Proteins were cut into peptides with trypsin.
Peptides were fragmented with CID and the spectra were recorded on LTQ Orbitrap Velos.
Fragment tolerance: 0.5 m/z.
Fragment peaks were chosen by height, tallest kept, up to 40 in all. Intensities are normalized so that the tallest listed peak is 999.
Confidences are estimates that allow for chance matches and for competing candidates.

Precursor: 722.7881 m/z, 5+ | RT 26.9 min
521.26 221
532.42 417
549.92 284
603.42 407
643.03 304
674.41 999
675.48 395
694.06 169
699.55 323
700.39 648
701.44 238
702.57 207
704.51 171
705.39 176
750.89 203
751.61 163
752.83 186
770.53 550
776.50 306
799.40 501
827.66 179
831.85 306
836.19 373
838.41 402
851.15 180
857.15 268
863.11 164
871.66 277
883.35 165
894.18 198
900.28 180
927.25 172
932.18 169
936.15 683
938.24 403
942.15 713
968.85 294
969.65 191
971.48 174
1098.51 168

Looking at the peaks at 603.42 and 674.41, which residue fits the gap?
Peak-to-peak difference 70.99; matches alanine (A), residue mass 71.04.

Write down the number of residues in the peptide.
32 amino acid residues.

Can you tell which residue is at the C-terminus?
R, that is, arginine.

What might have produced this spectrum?
1. RVEESVVNQGWITLQEAGINLDRNTLAAMLIR [very strong, 99%]

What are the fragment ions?
y4 at 532.42, y5 at 603.42, y6 at 674.41, y12++ at 694.06, y13++ at 750.89, y15++ at 836.19, y16++ at 871.66, y17++ at 936.15, y21+++ at 776.50, y22+++ at 838.41, y25+++ at 938.24, b6 at 700.39, b7 at 799.40, b9++ at 521.26, b10 at 1098.51, b10++ at 549.92, b11++ at 643.03, b12++ at 699.55, b25+++ at 942.15, y6 M+1 at 675.48, b6 M+1 at 701.44

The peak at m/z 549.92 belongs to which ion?
m/z 549.92 represents b10++, namely the first 10 residues (RVEESVVNQG), charge 2+.